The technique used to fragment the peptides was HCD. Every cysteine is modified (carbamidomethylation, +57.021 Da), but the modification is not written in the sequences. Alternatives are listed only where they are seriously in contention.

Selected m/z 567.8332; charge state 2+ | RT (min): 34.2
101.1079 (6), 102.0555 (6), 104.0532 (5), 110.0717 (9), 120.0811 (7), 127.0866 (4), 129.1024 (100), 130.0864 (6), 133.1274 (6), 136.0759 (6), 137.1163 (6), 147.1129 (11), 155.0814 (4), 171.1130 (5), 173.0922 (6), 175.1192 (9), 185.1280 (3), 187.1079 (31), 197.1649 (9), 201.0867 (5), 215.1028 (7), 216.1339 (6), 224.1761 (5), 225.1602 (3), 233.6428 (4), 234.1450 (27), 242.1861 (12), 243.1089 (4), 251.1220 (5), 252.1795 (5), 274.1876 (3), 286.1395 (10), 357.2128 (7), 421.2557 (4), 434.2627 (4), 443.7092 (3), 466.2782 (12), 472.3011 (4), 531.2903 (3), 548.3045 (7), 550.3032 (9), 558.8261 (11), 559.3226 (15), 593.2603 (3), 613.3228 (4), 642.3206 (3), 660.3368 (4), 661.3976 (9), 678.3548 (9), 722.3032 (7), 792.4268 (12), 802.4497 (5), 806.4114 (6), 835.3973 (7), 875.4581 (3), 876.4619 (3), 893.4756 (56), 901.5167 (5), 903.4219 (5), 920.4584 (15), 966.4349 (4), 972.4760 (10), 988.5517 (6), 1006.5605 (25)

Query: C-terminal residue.
Residue: lysine (K).

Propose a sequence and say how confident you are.
KLTMLNTVSK (secure)

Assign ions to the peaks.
[(101.11, "a1"), (104.05, "M immonium"), (129.10, "y1-H2O"), (130.09, "y1-NH3"), (147.11, "y1"), (216.13, "y2-H2O"), (224.18, "b2-H2O"), (225.16, "b2-NH3"), (234.15, "y2"), (242.19, "b2"), (434.26, "y4"), (548.30, "y5"), (558.83, "precursor-H2O^2"), (559.32, "precursor-NH3^2"), (792.43, "y7"), (802.45, "b7"), (875.46, "y8-H2O"), (876.46, "y8-H2O isotope"), (893.48, "y8"), (901.52, "b8"), (988.55, "b9"), (1006.56, "y9")]

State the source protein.
Endophilin-A2 (SH3GL1, Q99961), residues 67 to 76.

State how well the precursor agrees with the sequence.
+3.5 ppm, based on a calculated m/z of 567.8312.

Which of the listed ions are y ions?
y1, y2, y4, y5, y7, y8 and y9.

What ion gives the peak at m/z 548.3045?
The identity of the m/z 548.3045 peak is y5: the last 5 residues (NTVSK), charge 1+.